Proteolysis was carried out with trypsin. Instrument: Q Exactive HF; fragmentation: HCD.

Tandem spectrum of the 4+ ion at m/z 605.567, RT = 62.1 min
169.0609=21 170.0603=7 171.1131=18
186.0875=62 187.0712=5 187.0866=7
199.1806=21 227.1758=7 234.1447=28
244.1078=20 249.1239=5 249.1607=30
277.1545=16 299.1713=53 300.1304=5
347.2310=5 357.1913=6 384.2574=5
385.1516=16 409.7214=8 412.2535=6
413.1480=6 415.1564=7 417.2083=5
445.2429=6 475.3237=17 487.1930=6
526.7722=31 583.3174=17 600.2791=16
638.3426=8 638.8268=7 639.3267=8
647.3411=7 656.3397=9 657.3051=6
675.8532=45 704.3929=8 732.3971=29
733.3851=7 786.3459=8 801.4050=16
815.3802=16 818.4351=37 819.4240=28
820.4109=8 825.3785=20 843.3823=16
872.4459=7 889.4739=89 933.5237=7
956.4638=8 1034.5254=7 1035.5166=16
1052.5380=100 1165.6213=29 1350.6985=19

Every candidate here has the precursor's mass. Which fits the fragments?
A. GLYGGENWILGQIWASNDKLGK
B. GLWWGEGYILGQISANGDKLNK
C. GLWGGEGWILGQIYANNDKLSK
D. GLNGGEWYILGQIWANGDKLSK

C. The counts of b and y ions that match are 1 for A, 3 for B, 22 for C and 4 for D.

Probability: 99%
Ions assigned:
mz,ion
169.0609,int GE-H2O
171.1131,b2
186.0875,int GQ
187.0712,int GE
199.1806,int IL-CO
227.1758,int IL
234.1447,y2
244.1078,int WG
249.1607,int IY-CO
277.1545,int IY
299.1713,int LGQ
300.1304,int ANN
347.2310,y3
357.1913,b3
409.7214,y7++
412.2535,int ILGQ
415.1564,int ANND
445.2429,y8++
475.3237,y4
526.7722,y9++
583.3174,y10++
600.2791,b6
638.3426,y11-H2O++
638.8268,y11-NH3++
639.3267,y11-NH3++ iso1
647.3411,y11++
657.3051,b7
675.8532,y12++
704.3929,y6
732.3971,y13++
801.4050,y7-NH3
815.3802,a8
818.4351,y7
843.3823,b8
872.4459,y8-NH3
889.4739,y8
956.4638,b9
1034.5254,y9-H2O
1035.5166,y9-NH3
1052.5380,y9
1165.6213,y10
1350.6985,y12